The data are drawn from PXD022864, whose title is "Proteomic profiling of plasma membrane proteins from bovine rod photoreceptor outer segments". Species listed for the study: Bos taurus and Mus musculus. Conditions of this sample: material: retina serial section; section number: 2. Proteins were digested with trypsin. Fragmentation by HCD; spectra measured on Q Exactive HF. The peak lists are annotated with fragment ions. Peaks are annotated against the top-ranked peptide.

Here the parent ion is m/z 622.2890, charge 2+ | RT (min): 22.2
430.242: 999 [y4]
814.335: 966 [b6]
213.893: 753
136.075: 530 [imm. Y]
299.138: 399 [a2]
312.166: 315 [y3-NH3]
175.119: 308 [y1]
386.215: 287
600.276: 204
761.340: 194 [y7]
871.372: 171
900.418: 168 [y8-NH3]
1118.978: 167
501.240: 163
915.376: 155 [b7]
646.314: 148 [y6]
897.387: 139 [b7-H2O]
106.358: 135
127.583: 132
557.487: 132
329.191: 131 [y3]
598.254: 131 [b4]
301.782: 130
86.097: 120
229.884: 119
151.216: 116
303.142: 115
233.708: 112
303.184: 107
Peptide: YYRDTDTPGR (prob. 0.99)
Chemical formula: C53H78N16O19; Monoisotopic mass: 1242.5629 Da; Bonds covered: 5 of 9; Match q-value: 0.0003; Species: Mus musculus